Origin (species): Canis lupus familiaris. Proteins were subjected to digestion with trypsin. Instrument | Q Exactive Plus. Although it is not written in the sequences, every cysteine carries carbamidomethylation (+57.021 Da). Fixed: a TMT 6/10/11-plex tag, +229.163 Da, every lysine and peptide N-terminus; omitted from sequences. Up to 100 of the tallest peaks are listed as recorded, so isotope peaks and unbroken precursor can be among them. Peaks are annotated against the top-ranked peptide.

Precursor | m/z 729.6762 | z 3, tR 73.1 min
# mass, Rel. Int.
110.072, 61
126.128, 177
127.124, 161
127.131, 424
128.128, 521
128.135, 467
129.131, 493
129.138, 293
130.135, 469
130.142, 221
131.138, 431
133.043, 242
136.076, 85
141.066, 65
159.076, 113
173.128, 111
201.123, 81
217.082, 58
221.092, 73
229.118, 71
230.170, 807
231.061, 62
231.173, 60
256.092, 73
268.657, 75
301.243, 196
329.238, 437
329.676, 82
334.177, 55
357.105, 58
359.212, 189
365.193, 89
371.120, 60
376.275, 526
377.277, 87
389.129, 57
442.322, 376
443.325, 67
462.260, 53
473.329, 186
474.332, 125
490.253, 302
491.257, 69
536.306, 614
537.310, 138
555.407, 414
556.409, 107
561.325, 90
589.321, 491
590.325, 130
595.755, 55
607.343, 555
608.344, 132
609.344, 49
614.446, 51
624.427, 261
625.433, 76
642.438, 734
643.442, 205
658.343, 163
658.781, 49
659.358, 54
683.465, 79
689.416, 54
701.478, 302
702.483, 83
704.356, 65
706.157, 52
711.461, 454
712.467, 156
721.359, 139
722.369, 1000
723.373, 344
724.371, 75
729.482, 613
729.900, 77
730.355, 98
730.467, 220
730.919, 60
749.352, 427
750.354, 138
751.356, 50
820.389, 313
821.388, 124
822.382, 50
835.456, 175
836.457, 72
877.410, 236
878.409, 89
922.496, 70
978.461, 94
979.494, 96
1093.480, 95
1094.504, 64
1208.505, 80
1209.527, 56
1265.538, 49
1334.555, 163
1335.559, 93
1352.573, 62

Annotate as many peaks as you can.
y(1) at 376.275 | y(2) at 536.306 | y(2)++ at 268.657 | y(3) at 607.343 | y(4) at 722.369 | y(5) at 835.456 | b(1) at 359.212 | b(2) at 490.253 | b(3) at 589.321 | b(4) at 749.352 | b(5) at 820.389 | b(6) at 877.410 | b(7) at 978.461 | b(8) at 1093.480 | b(9) at 1208.505 | b(10) at 1265.538 | b(11) at 1352.573 | y(4)-H2O at 704.356 | b(11)-H2O at 1334.555 | a(2) at 462.260 | a(3) at 561.325 | a(4) at 721.359 | int GT-H2O at 141.066 | int GT at 159.076 | int SI-CO at 173.128 | int SI at 201.123 | int TD at 217.082 | int ID at 229.118 | int DD at 231.061 | int GTDD at 389.129 | immonium C(cam) at 133.043 | cleaved tag at 230.170 | reporter ion at 126.128 | reporter ion at 127.124 | reporter ion at 127.131 | reporter ion at 128.128 | reporter ion at 128.135 | reporter ion at 129.131 | reporter ion at 129.138 | reporter ion at 130.135 | reporter ion at 130.142 | reporter ion at 131.138 | cleaved tag isotope at 231.173 | y(1) isotope at 377.277 | b(2) isotope at 491.257 | y(2) isotope at 537.310 | b(3) isotope at 590.325 | y(3) isotope at 608.344 | y(3) 2nd isotope at 609.344 | y(4) isotope at 723.373 | y(4) 2nd isotope at 724.371 | b(4) isotope at 750.354 | b(4) 2nd isotope at 751.356 | b(5) isotope at 821.388 | y(5) isotope at 836.457 | b(6) isotope at 878.409 | b(11)-H2O isotope at 1335.559

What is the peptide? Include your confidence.
EMVCAGTDDGSIDACK (prob. 99%)

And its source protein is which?
Complement factor I (CFI, A0A8I3Q318), residues 523 to 538.